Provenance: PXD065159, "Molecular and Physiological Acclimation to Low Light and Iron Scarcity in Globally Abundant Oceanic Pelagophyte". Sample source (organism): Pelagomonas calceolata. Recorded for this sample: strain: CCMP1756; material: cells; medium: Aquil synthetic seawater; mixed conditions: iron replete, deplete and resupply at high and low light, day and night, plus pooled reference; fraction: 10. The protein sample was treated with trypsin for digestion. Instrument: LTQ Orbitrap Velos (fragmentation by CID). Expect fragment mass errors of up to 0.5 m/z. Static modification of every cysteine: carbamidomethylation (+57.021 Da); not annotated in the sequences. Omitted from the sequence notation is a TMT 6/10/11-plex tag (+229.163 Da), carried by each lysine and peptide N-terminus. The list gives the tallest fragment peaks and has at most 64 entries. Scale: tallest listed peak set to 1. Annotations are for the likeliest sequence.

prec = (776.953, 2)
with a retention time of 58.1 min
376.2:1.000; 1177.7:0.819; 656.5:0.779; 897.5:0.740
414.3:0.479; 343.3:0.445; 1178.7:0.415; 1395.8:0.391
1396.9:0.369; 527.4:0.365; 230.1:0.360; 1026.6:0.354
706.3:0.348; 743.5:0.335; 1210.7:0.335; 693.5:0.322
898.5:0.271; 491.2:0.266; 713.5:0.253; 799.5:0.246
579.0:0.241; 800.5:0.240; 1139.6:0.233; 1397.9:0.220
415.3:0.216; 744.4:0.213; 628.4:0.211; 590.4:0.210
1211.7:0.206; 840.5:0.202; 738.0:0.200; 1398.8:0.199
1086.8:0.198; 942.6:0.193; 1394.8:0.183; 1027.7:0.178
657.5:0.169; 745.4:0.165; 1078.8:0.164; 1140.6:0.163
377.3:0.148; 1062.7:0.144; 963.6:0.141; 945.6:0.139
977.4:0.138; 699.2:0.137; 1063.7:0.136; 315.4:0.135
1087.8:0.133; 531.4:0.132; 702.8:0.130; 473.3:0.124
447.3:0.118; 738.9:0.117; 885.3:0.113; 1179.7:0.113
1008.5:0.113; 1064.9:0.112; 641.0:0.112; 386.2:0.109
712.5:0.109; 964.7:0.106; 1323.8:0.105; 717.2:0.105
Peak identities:
  376.2 y1
  491.2 y2
  590.4 y3
  840.5 y5
  897.5 y6
  1026.6 y7
  1139.6 y8
  1210.7 y9
  343.3 b1
  414.3 b2
  527.4 b3
  656.5 b4
  713.5 b5
  963.6 b7
  1062.7 b8
  1177.7 b9
  473.3 y2-H2O
  1008.5 y7-H2O
  945.6 b7-H2O
  315.4 a1
  386.2 a2
  628.4 a4
  377.3 y1 iso1
  657.5 b4 iso1
  898.5 y6 iso1
  964.7 b7 iso1
  1027.7 y7 iso1
  1140.6 y8 iso1
  1178.7 b9 iso1
  1211.7 y9 iso1
Rank 1: LALEGSYVDK
Estimated probability: 99%
Monoisotopic mass: 1551.8914 Da
Intensity explained: 58%
Bond coverage: 8 of 9
Observed mass: 1551.891 Da
Stretches of unproven order: S6-Y7